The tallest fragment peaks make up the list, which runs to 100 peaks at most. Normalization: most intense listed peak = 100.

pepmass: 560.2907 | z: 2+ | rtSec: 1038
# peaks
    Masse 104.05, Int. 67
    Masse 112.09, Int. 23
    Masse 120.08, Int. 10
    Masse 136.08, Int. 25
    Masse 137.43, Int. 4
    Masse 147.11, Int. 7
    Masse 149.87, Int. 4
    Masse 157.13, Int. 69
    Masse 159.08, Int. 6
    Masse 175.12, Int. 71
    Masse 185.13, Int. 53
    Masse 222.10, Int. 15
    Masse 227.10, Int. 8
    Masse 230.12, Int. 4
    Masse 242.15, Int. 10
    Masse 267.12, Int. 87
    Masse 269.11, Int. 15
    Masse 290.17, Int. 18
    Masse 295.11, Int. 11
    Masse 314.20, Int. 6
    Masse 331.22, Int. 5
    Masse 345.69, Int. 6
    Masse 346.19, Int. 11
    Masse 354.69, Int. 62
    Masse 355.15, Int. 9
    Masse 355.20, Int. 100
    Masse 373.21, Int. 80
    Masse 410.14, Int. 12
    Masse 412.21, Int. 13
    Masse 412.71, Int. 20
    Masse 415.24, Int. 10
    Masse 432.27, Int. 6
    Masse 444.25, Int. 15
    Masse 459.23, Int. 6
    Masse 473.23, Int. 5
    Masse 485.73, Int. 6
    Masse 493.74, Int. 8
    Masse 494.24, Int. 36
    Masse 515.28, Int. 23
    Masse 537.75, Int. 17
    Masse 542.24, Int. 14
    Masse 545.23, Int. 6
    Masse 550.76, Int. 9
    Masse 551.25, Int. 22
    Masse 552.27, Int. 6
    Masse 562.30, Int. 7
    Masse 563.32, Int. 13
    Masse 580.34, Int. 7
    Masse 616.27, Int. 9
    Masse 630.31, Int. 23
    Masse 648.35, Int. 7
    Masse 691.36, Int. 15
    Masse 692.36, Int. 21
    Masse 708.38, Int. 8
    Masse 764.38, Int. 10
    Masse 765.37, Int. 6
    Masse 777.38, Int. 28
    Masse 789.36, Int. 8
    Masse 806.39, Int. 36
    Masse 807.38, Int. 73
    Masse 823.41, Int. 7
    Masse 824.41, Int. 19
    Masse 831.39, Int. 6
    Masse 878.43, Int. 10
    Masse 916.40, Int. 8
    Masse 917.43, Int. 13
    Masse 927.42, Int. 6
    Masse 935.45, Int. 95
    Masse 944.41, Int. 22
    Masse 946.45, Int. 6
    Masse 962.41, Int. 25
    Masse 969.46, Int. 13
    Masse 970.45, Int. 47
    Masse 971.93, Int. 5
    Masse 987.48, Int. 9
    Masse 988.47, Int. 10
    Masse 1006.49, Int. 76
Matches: {"IAGTFDAAPEK": "firm, 99%"}
Mass error: +5.4 ppm
Intensity explained: 38%
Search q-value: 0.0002
Precursor neutral mass: 1118.567 Da
Explained peaks: 147.11 [y1], 373.21 [y3], 444.25 [y4], 515.28 [y5], 630.31 [y6], 777.38 [y7], 878.43 [y8], 935.45 [y9], 1006.49 [y10], 185.13 [b2], 242.15 [b3], 355.20 [y3-H2O], 917.43 [y9-H2O], 459.23 [y9-H2O 2+], 988.47 [y10-H2O], 157.13 [a2], 120.08 [F immonium]
Looks chimeric with: MYDEFTRR/2 at m/z 559.26, with 175.12 [y1], 295.11 [b2], 331.22 [y2], 410.14 [b3], 432.27 [y3], 708.38 [y5], 823.41 [y6]

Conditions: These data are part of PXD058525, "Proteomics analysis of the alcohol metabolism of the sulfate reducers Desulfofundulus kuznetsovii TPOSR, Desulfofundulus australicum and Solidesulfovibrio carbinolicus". Recorded for this sample: material: cells; genotype: wild type; treatment: electron donor: methanol; dose: 20 mM; medium: sulfate basal medium with cobalt and vitamin B12; time: mid-exponential phase. Cleavage enzyme: trypsin. The peptide ions were fragmented by HCD; the mass spectrometer was Orbitrap Exploris 480.